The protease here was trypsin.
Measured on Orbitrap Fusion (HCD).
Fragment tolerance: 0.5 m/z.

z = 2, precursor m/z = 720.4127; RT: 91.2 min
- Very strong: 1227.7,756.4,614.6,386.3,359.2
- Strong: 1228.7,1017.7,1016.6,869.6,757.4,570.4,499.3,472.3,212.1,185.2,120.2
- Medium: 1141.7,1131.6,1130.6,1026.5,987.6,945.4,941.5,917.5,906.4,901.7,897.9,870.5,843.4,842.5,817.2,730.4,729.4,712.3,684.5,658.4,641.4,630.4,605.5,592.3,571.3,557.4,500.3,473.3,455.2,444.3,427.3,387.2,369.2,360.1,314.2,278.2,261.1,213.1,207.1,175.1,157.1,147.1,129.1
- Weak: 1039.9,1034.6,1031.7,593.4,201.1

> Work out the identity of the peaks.
120.2 [imm(F)], 157.1 [y1-H2O], 175.1 [y1], 185.2 [a2], 369.2 [y3-NH3], 386.3 [y3], 387.2 [y3 13C], 499.3 [y4], 500.3 [y4 13C], 570.4 [y5], 571.3 [b5], 614.6 [y10++], 684.5 [b6], 756.4 [y6], 757.4 [y6 13C], 842.5 [a7], 869.6 [y7], 941.5 [b8], 1016.6 [y8], 1017.7 [y8 13C], 1130.6 [y9], 1131.6 [y9 13C], 1227.7 [y10], 1228.7 [y10 13C]

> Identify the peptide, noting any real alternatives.
LVPNFLWAIPNR, probability 0.99

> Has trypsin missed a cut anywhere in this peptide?
There are none.

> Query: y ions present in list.
y1, y3, y4, y5, y6, y7, y8, y9 and y10.